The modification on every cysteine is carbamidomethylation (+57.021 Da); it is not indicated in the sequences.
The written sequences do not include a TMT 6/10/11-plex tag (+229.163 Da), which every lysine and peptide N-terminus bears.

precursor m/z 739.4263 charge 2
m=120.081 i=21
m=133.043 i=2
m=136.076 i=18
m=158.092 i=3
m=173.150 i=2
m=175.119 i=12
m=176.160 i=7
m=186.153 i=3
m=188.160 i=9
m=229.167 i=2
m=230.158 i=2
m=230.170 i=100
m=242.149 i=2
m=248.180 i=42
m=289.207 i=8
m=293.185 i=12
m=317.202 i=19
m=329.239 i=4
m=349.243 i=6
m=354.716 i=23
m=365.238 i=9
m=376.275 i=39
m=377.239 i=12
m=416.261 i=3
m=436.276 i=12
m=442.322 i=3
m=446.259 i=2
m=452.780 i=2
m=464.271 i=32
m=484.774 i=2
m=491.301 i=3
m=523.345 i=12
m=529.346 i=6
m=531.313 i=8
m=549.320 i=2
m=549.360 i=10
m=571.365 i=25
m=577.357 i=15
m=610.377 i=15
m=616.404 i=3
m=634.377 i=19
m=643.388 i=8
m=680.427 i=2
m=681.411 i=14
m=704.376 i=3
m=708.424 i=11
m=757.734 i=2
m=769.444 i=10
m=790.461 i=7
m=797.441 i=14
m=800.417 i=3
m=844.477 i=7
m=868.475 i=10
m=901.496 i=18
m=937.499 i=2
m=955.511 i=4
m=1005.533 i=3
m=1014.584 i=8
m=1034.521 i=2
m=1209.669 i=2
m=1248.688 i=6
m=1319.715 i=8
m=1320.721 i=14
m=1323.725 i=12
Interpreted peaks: 376.275 -> y1 | 523.345 -> y2 | 610.377 -> y3 | 681.411 -> y4 | 844.477 -> y5 | 901.496 -> y6 | 1014.584 -> y7 | 317.202 -> b1 | 464.271 -> b2 | 577.357 -> b3 | 634.377 -> b4 | 797.441 -> b5 | 868.475 -> b6 | 955.511 -> b7 | 446.259 -> b2-H2O | 937.499 -> b7-H2O | 289.207 -> a1 | 436.276 -> a2 | 549.360 -> a3 | 769.444 -> a5 | 120.081 -> F immonium | 136.076 -> Y immonium | 230.170 -> tag ion
Shortlist:
- SFLGYASFK - 0.99
Chemical formula: C66[13C]8H110N12[15N]2O17 | Theoretical neutral mass: 1476.8382 Da | Mass error: -0.1 ppm | Share of listed intensity explained: 58% | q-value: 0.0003 | Source protein: Inositol polyphosphate 4-phosphatase type II (INPP4B, O15327) | Position in protein: 143-151 | Stretches of unproven order: none

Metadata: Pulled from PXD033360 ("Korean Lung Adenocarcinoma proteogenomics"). Organism(s): Homo sapiens. The digesting enzyme was trypsin. Setup: Q Exactive, HCD.